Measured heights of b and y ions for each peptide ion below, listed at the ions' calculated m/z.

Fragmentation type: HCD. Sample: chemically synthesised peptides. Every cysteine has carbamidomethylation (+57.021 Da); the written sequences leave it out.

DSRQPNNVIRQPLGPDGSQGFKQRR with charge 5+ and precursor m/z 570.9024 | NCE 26
	175.119;11% y1
	203.066;5% b2
	406.686;18% b7^2+
	425.890;37% y11^3+
	436.897;18% b11^3+
	444.897;19% y12^3+
	456.220;15% b8^2+
	487.226;8% b4
	532.291;26% y9^2+
	589.805;23% y10^2+
	609.663;9% y16^3+
	638.331;29% y11^2+
	647.357;100% y17^3+
	654.842;43% b11^2+
	666.842;85% y12^2+
	680.380;28% y18^3+
	698.322;9% b6
	703.368;7% b12^2+
	718.394;23% y19^3+
	759.910;15% b13^2+
	788.421;17% b14^2+
	812.365;11% b7

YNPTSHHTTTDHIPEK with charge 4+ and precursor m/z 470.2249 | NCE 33
	147.113;21% y1
	187.108;1% y3^2+
	243.650;1% y4^2+
	276.155;9% y2
	278.114;32% b2
	312.179;5% y5^2+
	347.158;1% b9^3+
	369.693;1% y6^2+
	373.208;100% y3
	393.532;2% y10^3+
	420.217;2% y7^2+
	439.218;2% y11^3+
	468.229;3% y12^3+
	470.740;4% y8^2+
	476.214;1% b4
	486.292;9% y4
	501.911;5% y13^3+
	520.233;1% b9^2+
	521.264;5% y9^2+
	534.262;30% y14^3+
	563.246;1% b5
	572.276;1% y15^3+
	589.794;6% y10^2+
	623.351;6% y5
	628.271;1% b11^2+
	658.323;5% y11^2+
	696.800;1% b12^2+
	701.839;9% y12^2+
	738.378;2% y6
	752.363;12% y13^2+
	800.889;1% y14^2+
	839.426;4% y7
	940.473;5% y8
	1041.521;4% y9
	1178.580;3% y10
	1255.534;1% b11

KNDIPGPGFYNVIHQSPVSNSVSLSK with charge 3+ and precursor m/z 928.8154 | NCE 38
	147.113;34% y1
	234.145;80% y2
	243.145;39% b2
	347.229;33% y3
	358.172;100% b3
	434.261;69% y4
	471.256;48% b4
	533.329;16% y5
	620.361;10% y6
	625.330;9% b6
	685.357;7% y13^2+
	821.436;22% y8
	1017.557;35% y10
	1104.589;29% y11
	1232.648;11% y12
	1302.648;10% b12
	1369.707;15% y13

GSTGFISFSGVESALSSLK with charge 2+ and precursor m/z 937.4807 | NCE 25
	147.113;4% y1
	260.197;2% y2
	303.130;4% b4
	347.229;7% y3
	434.261;16% y4
	450.198;32% b5
	547.345;6% y5
	563.282;26% b6
	618.382;5% y6
	650.314;8% b7
	705.414;10% y7
	712.885;7% y14^2+
	797.383;6% b8
	814.930;3% y16^2+
	834.457;17% y8
	865.454;6% y17^2+
	884.415;6% b9
	933.525;6% y9
	941.436;2% b10
	990.547;30% y10
	1040.505;4% b11
	1077.579;46% y11
	1224.647;39% y12
	1311.679;100% y13
	1424.763;34% y14
	1571.832;3% y15

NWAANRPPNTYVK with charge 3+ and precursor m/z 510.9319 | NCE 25
	147.113;10% y1
	246.181;2% y2
	301.130;11% b2
	372.167;5% b3
	409.724;1% y7^2+
	487.775;1% y8^2+
	544.796;7% y9^2+
	580.315;33% y10^2+
	615.833;100% y11^2+
	692.841;1% b12^2+
	708.873;4% y12^2+
	818.441;1% y7

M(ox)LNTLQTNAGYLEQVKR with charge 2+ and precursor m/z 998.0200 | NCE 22
	175.119;73% y1
	261.127;33% b2
	303.214;33% y2
	375.170;29% b3
	402.282;20% y3
	476.217;35% b4
	530.341;26% y4
	589.301;31% b5
	659.383;32% y5
	703.873;12% y12^2+
	717.360;41% b6
	772.468;45% y6
	810.939;16% y14^2+
	818.408;14% b7
	867.960;71% y15^2+
	932.451;8% b8
	935.531;23% y7
	992.552;72% y8
	1003.488;30% b9
	1063.589;32% y9
	1177.632;51% y10
	1278.680;79% y11
	1406.739;100% y12
	1519.823;28% y13
	1620.870;21% y14
	1734.913;11% y15
	1820.921;10% b16

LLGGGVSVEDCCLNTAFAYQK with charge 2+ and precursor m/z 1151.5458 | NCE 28
	147.113;15% y1
	275.171;31% y2
	438.235;77% y3
	497.308;44% b6
	509.272;100% y4
	584.340;16% b7
	656.340;66% y5
	683.409;19% b8
	727.377;45% y6
	812.451;15% b9
	828.425;44% y7
	927.478;25% b10
	942.468;45% y8
	1055.552;28% y9
	1375.613;27% y11
	1490.640;56% y12
	1619.683;82% y13
	1718.751;31% y14
	1805.783;40% y15

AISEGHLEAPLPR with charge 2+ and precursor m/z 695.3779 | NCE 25
	175.119;100% y1
	185.128;18% b2
	272.172;20% y2
	401.203;6% b4
	458.225;7% b5
	466.769;27% y8^2+
	482.309;33% y4
	495.280;27% y9^2+
	553.346;46% y5
	559.796;24% b11^2+
	559.801;24% y10^2+
	595.283;33% b6
	603.317;95% y11^2+
	682.388;55% y6
	708.367;36% b7
	795.472;44% y7
	837.410;34% b8
	908.447;22% b9
	932.531;9% y8
	989.553;22% y9
	1118.584;14% b11
	1118.595;14% y10
	1205.627;16% y11

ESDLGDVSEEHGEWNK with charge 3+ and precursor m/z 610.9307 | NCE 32
	147.113;13% y1
	217.082;9% b2
	261.156;17% y2
	332.109;13% b3
	385.683;5% y6^2+
	445.193;1% b4
	447.235;14% y3
	450.204;4% y7^2+
	514.725;5% y8^2+
	558.241;43% y9^2+
	576.278;4% y4
	607.775;38% y10^2+
	617.241;2% b6
	633.299;23% y5
	665.289;20% y11^2+
	693.800;100% y12^2+
	750.342;11% y13^2+
	770.358;20% y6
	807.855;7% y14^2+
	851.371;3% y15^2+
	899.401;10% y7
	1028.443;8% y8
	1115.475;23% y9
	1214.544;3% y10
	1329.571;1% y11
	1386.592;3% y12

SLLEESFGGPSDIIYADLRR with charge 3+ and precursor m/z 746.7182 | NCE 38
	175.119;60% y1
	201.123;19% b2
	444.304;51% y3
	453.761;4% y7^2+
	510.303;59% y8^2+
	559.331;8% y4
	630.368;5% y5
	659.859;29% y11^2+
	688.370;43% y12^2+
	716.881;66% y13^2+
	790.415;100% y14^2+
	793.432;12% y6
	906.516;6% y7
	1019.600;11% y8